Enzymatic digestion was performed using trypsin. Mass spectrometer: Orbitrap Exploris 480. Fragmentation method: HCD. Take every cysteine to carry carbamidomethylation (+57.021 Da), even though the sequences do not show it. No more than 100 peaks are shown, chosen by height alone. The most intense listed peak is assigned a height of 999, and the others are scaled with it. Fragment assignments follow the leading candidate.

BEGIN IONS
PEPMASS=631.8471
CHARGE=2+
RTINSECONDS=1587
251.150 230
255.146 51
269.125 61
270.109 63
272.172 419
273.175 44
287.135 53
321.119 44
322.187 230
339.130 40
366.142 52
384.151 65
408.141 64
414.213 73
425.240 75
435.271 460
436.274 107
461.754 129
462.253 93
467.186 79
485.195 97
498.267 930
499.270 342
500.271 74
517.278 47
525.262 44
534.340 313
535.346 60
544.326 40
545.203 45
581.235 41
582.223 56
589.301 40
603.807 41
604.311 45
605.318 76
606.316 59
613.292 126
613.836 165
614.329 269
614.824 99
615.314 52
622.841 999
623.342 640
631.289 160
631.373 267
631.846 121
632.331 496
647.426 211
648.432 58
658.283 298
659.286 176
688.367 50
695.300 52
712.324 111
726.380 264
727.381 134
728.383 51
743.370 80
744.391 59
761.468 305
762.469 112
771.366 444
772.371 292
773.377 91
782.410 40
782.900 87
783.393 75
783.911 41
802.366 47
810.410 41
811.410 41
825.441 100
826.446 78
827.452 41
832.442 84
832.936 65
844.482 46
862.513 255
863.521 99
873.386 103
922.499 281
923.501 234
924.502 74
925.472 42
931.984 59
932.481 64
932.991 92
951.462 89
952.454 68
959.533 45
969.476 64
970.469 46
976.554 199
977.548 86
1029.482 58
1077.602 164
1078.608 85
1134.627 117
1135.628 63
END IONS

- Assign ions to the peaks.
  322.187 → y2 +FR
435.271 → y3 +L
534.340 → y4 +V
647.426 → y5 +L
761.468 → y6 +N
862.513 → y7 +T
976.554 → y8 +N
1077.602 → y9 +T
1134.627 → y10 +G
287.135 → b3 +QGT
959.533 → y8-17
269.125 → b3-18
270.109 → b3-17
384.151 → b4-17
485.195 → b5-17
712.324 → b7-17
810.410 → b8-18
622.841 → precursor-18^2
631.846 → precursor^2
436.274 → y3 M+1
535.346 → y4 M+1
623.342 → precursor-18^2 M+1
648.432 → y5 M+1
762.469 → y6 M+1
811.410 → b8-18 M+1
863.521 → y7 M+1
1078.608 → y9 M+1
1135.628 → y10 M+1

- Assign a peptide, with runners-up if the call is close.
  QGTNTNLVLFR
Estimated probability: 0.99
Looks chimeric with: IHYEDIPTPVLDPEPR/3 at m/z 630.99, with b2 251.150, y2 272.172, b3 414.213, y4 498.267, y5 613.292, b5 658.283, y6 726.380, b6 771.366, y7 825.441, y8 922.499